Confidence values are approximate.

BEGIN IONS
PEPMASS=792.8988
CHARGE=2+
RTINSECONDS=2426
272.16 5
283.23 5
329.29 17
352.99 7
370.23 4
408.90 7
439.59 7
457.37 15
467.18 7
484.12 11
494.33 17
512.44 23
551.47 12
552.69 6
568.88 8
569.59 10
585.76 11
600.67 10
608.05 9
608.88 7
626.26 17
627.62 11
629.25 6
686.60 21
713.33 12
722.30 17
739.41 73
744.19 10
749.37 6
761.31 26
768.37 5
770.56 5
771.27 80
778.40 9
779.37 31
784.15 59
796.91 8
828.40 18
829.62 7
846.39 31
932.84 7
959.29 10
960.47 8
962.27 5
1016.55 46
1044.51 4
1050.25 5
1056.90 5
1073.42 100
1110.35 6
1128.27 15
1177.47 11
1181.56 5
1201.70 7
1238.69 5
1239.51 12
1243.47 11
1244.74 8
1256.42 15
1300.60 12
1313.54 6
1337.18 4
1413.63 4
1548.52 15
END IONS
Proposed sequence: AAAAGGLGGYGPGQQGPR
P(correct): 0.99
PTMs: none; Precursor mass error: +1.6 ppm; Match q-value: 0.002
Matched peaks: 272.16 y2; 329.29 y3; 457.37 y4; 739.41 y7; 959.29 y9; 1016.55 y10; 1073.42 y11; 1243.47 y13; 1300.60 y14; 686.60 y15(2+); 512.44 b7; 626.26 b9; 846.39 b11; 1128.27 b14; 1256.42 b15; 1313.54 b16; 778.40 y8-18; 779.37 y8-17; 494.33 b7-18; 771.27 b10-18; 828.40 b11-18; 1110.35 b14-18; 1238.69 b15-18; 1239.51 b15-17; 484.12 a7; 761.31 a10; 722.30 y7-17 or y16(2+); 784.15 p-18(2+); 960.47 y9 M+1

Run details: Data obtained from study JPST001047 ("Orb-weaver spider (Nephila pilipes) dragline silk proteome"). Sample species: Nephila pilipes. Sample details: material: dragline silk. Enzyme: trypsin. Instrument of acquisition: LTQ Orbitrap. Fragment tolerance: 0.5 m/z.